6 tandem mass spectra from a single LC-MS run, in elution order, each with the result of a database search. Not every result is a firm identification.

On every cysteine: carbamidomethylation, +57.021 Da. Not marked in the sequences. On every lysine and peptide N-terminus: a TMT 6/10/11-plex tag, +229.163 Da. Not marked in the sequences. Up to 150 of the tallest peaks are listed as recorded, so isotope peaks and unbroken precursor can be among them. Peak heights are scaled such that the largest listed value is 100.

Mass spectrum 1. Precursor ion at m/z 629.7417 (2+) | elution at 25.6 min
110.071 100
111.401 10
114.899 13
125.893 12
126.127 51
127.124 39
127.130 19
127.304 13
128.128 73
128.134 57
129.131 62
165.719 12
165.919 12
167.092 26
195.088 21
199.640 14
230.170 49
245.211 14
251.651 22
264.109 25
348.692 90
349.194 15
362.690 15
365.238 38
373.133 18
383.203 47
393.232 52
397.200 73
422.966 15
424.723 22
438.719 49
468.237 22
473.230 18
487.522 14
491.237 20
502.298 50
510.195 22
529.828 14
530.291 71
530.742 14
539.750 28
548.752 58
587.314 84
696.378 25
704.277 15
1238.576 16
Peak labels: 393.232 = b1, 587.314 = b3-H2O, 365.238 = a1, 230.170 = tag ion, 126.127 = reporter ion, 127.124 = reporter ion, 127.130 = reporter ion, 128.128 = reporter ion, 128.134 = reporter ion, 129.131 = reporter ion
Best match: YPDMS[+79.9663]T[+79.9663]R - 0.60
Measured neutral mass: 1257.469 Da

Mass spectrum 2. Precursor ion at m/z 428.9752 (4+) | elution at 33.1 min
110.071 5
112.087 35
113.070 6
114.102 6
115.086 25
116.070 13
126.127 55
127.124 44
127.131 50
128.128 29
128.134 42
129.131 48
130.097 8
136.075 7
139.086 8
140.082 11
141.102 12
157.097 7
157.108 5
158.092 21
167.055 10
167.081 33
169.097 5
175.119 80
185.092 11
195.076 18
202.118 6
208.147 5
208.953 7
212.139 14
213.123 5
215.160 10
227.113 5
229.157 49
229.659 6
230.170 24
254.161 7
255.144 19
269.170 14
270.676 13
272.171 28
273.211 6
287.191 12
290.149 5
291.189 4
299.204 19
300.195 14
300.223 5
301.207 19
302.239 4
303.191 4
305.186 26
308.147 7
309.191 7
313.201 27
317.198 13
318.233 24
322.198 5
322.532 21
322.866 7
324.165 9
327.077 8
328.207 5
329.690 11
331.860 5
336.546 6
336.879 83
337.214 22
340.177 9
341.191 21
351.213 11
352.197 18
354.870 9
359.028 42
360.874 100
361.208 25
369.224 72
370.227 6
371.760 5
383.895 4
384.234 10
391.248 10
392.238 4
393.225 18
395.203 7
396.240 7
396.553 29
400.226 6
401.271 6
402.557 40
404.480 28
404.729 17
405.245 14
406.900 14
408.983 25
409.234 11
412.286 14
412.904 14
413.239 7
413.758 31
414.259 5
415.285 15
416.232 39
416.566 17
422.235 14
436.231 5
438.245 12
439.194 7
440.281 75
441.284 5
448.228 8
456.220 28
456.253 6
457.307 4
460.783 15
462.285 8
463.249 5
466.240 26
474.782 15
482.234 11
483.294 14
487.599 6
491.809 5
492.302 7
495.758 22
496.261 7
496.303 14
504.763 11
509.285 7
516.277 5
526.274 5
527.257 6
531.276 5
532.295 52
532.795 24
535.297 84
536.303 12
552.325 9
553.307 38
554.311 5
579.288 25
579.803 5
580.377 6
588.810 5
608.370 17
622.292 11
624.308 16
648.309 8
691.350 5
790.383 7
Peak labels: 175.119 = y1, 272.171 = y2, 369.224 = y3, 301.207 = b1, 457.307 = b2, 229.157 = b2++, 313.201 = b4++, 405.245 = b6++, 483.294 = b7++, 322.532 = b7+++, 360.874 = b8+++, 393.225 = b9+++, 157.108 = y1-H2O, 158.092 = y1-NH3, 254.161 = y2-H2O, 255.144 = y2-NH3, 351.213 = y3-H2O, 352.197 = y3-NH3, 438.245 = y4-H3PO4, 535.297 = y5-H3PO4, 495.758 = y9-H3PO4++, 531.276 = y10-H3PO4++, 579.803 = y11-H3PO4++, 440.281 = b2-NH3, 269.170 = b3-NH3++, 608.370 = b4-NH3, 396.240 = b6-H2O++, 474.782 = b7-NH3++, 532.295 = b8-NH3++, 273.211 = a1, 404.480 = parent-H3PO4++++, 141.102 = internal PA-CO, 157.097 = internal PS-CO, 167.081 = internal PS-H2O, 169.097 = internal PA, 185.092 = internal PS, 341.191 = internal PSR, 456.220 = internal PSRD, 509.285 = internal PAPSR, 624.308 = internal PAPSRD, 112.087 = R-NH3 immonium, 230.170 = tag ion, 126.127 = reporter ion, 127.124 = reporter ion, 127.131 = reporter ion, 128.128 = reporter ion, 128.134 = reporter ion, 129.131 = reporter ion, 229.659 = b2++ 13C, 322.866 = b7+++ 13C, 361.208 = b8+++ 13C, 370.227 = y3 13C, 404.729 = parent-H3PO4++++ 13C, 441.284 = b2-NH3 13C, 496.261 = y9-H3PO4++ 13C, 532.795 = b8-NH3++ 13C, 536.303 = y5-H3PO4 13C
Best match: ARPAPSRDPS[+79.9663]PPR - 0.90 or ARPAPS[+79.9663]RDPSPPR - 0.05
The site of the modification is ambiguous.
Monoisotopic mass: 1711.8722 Da; Backbone bonds with an ion: 10 of 12; Measured neutral mass: 1711.872 Da

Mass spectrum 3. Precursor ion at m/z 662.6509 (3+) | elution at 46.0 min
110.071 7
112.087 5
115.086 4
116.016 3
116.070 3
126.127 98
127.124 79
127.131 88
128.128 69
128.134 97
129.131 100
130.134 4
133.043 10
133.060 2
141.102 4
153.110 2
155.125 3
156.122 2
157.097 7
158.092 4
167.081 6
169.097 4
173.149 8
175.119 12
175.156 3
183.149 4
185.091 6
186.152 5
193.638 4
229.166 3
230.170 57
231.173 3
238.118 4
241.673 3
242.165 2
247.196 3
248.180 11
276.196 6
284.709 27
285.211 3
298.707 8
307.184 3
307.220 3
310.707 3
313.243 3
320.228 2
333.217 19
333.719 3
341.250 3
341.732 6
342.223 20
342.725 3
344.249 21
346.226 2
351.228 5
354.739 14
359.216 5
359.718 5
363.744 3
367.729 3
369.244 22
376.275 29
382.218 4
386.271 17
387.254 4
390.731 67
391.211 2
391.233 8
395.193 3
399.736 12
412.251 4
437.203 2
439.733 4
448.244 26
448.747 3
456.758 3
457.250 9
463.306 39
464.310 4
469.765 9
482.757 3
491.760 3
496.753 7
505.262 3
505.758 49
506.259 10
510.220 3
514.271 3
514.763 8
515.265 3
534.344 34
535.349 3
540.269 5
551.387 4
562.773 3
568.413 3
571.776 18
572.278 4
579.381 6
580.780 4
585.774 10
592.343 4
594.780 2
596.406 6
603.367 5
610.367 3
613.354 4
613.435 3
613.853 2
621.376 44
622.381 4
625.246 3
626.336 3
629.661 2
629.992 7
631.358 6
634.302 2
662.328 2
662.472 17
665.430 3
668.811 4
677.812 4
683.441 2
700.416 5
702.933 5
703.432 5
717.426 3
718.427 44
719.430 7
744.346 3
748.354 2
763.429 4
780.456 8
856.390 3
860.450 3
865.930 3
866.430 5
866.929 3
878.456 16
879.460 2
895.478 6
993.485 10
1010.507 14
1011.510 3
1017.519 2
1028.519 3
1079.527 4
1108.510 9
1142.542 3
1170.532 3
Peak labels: 376.275 = y1, 463.306 = y2, 534.344 = y3, 621.376 = y4, 718.427 = y5, 878.456 = y6, 439.733 = y6++, 993.485 = y7, 1108.510 = y8, 386.271 = b1, 193.638 = b1++, 242.165 = b2++, 596.406 = b3, 298.707 = b3++, 603.367 = y4-H2O, 700.416 = y5-H2O, 860.450 = y6-H2O, 579.381 = b3-NH3, 665.430 = b4-H3PO4, 333.217 = b4-H3PO4++, 780.456 = b5-H3PO4, 390.731 = b5-H3PO4++, 895.478 = b6-H3PO4, 448.244 = b6-H3PO4++, 1010.507 = b7-H3PO4, 505.758 = b7-H3PO4++, 1170.532 = b8-H3PO4, 585.774 = b8-H3PO4++, 634.302 = b9-H3PO4++, 677.812 = b10-H3PO4++, 568.413 = a3, 629.992 = parent-H3PO4+++, 157.097 = internal PS-CO, 167.081 = internal PS-H2O, 185.091 = internal PS, 112.087 = R-NH3 immonium, 133.043 = C(cam) immonium, 230.170 = tag ion, 126.127 = reporter ion, 127.124 = reporter ion, 127.131 = reporter ion, 128.128 = reporter ion, 128.134 = reporter ion, 129.131 = reporter ion, 130.134 = reporter ion, 231.173 = tag ion 13C, 333.719 = b4-H3PO4++ 13C, 391.233 = b5-H3PO4++ 13C, 448.747 = b6-H3PO4++ 13C, 464.310 = y2 13C, 506.259 = b7-H3PO4++ 13C, 535.349 = y3 13C, 622.381 = y4 13C, 719.430 = y5 13C, 879.460 = y6 13C, 1011.510 = b7-H3PO4 13C
Best match: RPIS[+79.9663]DDDCPSASK - 0.99
Monoisotopic mass: 1984.9331 Da; Backbone bonds with an ion: 11 of 12; Measured neutral mass: 1984.931 Da

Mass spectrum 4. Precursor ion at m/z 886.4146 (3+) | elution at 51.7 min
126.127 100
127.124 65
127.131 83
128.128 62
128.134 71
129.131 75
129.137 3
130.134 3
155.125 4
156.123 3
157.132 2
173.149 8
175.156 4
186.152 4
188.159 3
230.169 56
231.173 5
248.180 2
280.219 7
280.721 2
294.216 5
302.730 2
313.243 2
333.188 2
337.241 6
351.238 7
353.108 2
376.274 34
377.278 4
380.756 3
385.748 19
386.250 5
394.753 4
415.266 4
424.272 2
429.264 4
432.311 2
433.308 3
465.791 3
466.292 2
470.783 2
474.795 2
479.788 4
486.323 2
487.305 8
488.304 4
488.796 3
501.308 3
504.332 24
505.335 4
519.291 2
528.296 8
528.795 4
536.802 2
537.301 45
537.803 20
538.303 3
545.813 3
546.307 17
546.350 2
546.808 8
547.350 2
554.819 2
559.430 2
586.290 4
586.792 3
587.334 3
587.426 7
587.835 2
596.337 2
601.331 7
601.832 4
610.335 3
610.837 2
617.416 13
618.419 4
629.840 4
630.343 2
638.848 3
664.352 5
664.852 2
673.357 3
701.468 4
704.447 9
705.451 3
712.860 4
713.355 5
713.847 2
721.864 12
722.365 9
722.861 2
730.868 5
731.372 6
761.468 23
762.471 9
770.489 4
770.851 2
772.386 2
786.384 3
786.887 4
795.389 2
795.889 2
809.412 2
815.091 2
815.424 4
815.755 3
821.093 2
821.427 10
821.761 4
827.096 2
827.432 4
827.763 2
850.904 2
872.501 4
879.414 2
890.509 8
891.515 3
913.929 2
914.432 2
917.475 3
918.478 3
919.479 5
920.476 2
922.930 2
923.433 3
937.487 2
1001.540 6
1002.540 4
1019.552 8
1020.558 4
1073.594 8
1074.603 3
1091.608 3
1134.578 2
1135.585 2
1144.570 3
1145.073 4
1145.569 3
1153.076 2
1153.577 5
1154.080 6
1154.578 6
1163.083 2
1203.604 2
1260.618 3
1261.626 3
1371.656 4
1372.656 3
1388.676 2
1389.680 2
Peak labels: 376.274 = y1, 504.332 = y2, 617.416 = y3, 704.447 = y4, 761.468 = y5, 890.509 = y6, 1019.552 = y7, 1134.578 = y8, 587.426 = b1, 294.216 = b1++, 701.468 = b2, 351.238 = b2++, 586.290 = b6++, 486.323 = y2-H2O, 487.305 = y2-NH3, 872.501 = y6-H2O, 1001.540 = y7-H2O, 1203.604 = y9-H3PO4, 1260.618 = y10-H3PO4, 1388.676 = y11-H3PO4, 770.489 = b3-H3PO4, 385.748 = b3-H3PO4++, 937.487 = b4-H2O, 429.264 = b4-H3PO4++, 479.788 = b5-H3PO4++, 1073.594 = b6-H3PO4, 537.301 = b6-H3PO4++, 601.331 = b7-H3PO4++, 629.840 = b8-H3PO4++, 770.851 = b10-H3PO4++, 559.430 = a1, 230.169 = tag ion, 126.127 = reporter ion, 127.124 = reporter ion, 127.131 = reporter ion, 128.128 = reporter ion, 128.134 = reporter ion, 129.131 = reporter ion, 129.137 = reporter ion, 130.134 = reporter ion, 231.173 = tag ion 13C, 377.278 = y1 13C, 386.250 = b3-H3PO4++ 13C, 488.304 = y2-NH3 13C, 505.335 = y2 13C, 537.803 = b6-H3PO4++ 13C, 538.303 = b6-H3PO4++ 13C2, 586.792 = b6++ 13C, 601.832 = b7-H3PO4++ 13C, 618.419 = y3 13C, 630.343 = b8-H3PO4++ 13C, 705.451 = y4 13C, 762.471 = y5 13C, 891.515 = y6 13C, 1002.540 = y7-H2O 13C, 1020.558 = y7 13C, 1074.603 = b6-H3PO4 13C, 1135.585 = y8 13C, 1261.626 = y10-H3PO4 13C, 1389.680 = y11-H3PO4 13C
Best match: KNS[+79.9663]STDQGS[+79.9663]DEEGSLQK - 0.75 or KNSS[+79.9663]TDQGS[+79.9663]DEEGSLQK - 0.20
The site of the modification is ambiguous.
Measured neutral mass: 2656.222 Da

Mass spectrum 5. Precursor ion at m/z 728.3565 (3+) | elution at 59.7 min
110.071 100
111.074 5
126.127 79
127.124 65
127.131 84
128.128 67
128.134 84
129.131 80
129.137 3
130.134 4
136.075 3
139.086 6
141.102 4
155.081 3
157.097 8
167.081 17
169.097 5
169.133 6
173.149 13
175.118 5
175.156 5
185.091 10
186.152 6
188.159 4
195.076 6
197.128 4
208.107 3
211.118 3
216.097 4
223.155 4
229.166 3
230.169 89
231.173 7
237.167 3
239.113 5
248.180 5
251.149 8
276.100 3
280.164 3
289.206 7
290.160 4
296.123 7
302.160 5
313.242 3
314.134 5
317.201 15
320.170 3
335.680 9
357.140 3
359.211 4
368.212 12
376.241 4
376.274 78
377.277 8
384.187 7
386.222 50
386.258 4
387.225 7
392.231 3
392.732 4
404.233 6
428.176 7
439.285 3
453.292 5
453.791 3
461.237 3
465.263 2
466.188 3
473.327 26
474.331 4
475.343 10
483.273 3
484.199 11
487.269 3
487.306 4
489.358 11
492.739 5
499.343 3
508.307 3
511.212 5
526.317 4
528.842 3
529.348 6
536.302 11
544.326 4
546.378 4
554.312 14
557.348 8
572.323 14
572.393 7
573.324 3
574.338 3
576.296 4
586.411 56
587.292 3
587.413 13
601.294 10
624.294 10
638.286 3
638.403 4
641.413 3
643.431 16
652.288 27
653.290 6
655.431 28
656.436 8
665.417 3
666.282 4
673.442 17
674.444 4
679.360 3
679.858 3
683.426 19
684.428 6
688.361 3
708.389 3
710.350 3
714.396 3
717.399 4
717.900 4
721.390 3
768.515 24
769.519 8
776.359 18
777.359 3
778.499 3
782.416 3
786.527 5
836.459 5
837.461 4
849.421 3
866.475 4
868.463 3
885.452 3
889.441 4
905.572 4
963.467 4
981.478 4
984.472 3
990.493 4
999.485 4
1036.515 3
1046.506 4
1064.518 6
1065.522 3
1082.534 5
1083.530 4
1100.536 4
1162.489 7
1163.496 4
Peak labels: 376.274 = y1, 489.358 = y2, 586.411 = y3, 317.201 = b1, 484.199 = b2, 652.288 = b4, 655.431 = y4-H3PO4, 768.515 = y5-H3PO4, 905.572 = y6-H3PO4, 453.292 = y6-H3PO4++, 717.399 = y11-H3PO4++, 386.222 = b2-H3PO4, 466.188 = b2-H2O, 483.273 = b3-H3PO4, 554.312 = b4-H3PO4, 981.478 = b8-H3PO4, 1082.534 = b9-H3PO4, 1162.489 = b9-H2O, 289.206 = a1, 624.294 = a4, 141.102 = internal PA-CO, 157.097 = internal PS-CO, 167.081 = internal PS-H2O, 169.097 = internal PA, 185.091 = internal PS, 211.118 = internal TH-CO, 216.097 = internal NT, 223.155 = internal HI-CO, 239.113 = internal TH, 251.149 = internal HI, 296.123 = internal PSE-H2O, 314.134 = internal PSE, 428.176 = internal PSEN, 666.282 = internal PSENTH, 110.071 = H immonium, 230.169 = tag ion, 126.127 = reporter ion, 127.124 = reporter ion, 127.131 = reporter ion, 128.128 = reporter ion, 128.134 = reporter ion, 129.131 = reporter ion, 129.137 = reporter ion, 130.134 = reporter ion, 111.074 = H immonium 13C, 231.173 = tag ion 13C, 377.277 = y1 13C, 387.225 = b2-H3PO4 13C, 453.791 = y6-H3PO4++ 13C, 587.413 = y3 13C, 653.290 = b4 13C, 656.436 = y4-H3PO4 13C, 717.900 = y11-H3PO4++ 13C, 769.519 = y5-H3PO4 13C, 1083.530 = b9-H3PO4 13C, 1163.496 = b9-H2O 13C
Best match: SS[+79.9663]PAPSENTHIS[+79.9663]PLK - 0.85 or SS[+79.9663]PAPSENT[+79.9663]HISPLK - 0.10
The site of the modification is ambiguous.
Monoisotopic mass: 2182.0478 Da; Backbone bonds with an ion: 6 of 14; Measured neutral mass: 2182.048 Da

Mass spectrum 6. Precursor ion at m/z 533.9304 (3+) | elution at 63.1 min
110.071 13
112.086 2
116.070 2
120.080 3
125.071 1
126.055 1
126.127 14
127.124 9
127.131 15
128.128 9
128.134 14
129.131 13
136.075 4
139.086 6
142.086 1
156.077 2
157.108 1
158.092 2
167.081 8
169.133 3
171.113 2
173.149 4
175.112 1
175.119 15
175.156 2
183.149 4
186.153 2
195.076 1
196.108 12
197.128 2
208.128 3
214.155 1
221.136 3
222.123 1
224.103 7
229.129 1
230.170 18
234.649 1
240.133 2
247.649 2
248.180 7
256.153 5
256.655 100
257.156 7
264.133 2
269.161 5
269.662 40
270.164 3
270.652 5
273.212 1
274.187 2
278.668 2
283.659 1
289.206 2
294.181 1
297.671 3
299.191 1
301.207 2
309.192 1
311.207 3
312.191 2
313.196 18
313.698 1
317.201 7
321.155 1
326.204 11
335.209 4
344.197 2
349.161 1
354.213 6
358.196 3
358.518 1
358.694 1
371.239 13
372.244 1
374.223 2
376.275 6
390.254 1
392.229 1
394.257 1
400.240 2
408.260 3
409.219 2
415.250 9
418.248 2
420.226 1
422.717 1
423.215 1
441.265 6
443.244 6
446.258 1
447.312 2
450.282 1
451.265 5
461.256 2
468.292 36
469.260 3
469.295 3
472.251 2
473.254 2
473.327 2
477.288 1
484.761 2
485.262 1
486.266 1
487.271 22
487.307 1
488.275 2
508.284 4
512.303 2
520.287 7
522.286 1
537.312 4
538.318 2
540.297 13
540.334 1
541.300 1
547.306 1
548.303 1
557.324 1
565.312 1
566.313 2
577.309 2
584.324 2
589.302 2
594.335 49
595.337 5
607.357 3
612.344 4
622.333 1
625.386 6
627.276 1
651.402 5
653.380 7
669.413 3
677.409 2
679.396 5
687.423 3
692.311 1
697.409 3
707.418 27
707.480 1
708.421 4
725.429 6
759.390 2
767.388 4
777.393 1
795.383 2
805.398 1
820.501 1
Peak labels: 175.119 = y1, 274.187 = y2, 371.239 = y3, 468.292 = y4, 234.649 = y4++, 692.311 = y6, 805.398 = y7, 317.201 = b1, 418.248 = b2, 795.383 = b5, 157.108 = y1-H2O, 158.092 = y1-NH3, 354.213 = y3-NH3, 450.282 = y4-H2O, 451.265 = y4-NH3, 537.312 = y5-H3PO4, 269.161 = y5-H3PO4++, 594.335 = y6-H3PO4, 297.671 = y6-H3PO4++, 707.418 = y7-H3PO4, 820.501 = y8-H3PO4, 400.240 = b2-H2O, 487.271 = b3-H3PO4, 584.324 = b4-H3PO4, 697.409 = b5-H3PO4, 289.206 = a1, 390.254 = a2, 767.388 = a5, 294.181 = internal PPV, 112.086 = R-NH3 immonium, 230.170 = tag ion, 126.127 = reporter ion, 127.124 = reporter ion, 127.131 = reporter ion, 128.128 = reporter ion, 128.134 = reporter ion, 129.131 = reporter ion, 372.244 = y3 13C, 469.295 = y4 13C, 488.275 = b3-H3PO4 13C, 538.318 = y5-H3PO4 13C, 595.337 = y6-H3PO4 13C, 708.421 = y7-H3PO4 13C
Best match: STS[+79.9663]PIIGS[+79.9663]PPVR - 0.98
Monoisotopic mass: 1598.7673 Da; Backbone bonds with an ion: 8 of 11; Measured neutral mass: 1598.769 Da

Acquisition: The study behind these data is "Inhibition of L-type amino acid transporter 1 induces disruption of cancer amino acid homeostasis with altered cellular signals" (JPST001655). Organism(s): Homo sapiens. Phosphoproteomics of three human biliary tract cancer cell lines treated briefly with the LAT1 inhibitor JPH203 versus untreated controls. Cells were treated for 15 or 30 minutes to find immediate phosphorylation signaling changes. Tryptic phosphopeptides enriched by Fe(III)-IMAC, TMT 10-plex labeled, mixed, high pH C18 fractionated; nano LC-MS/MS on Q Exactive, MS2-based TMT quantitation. Sample details: material: biliary tract cancer cells; strain: KKU-100; time: 15 min; extract: Fe(III)-IMAC phosphopeptide enrichment. The proteins had been digested by trypsin. The mass spectrometer was Q Exactive.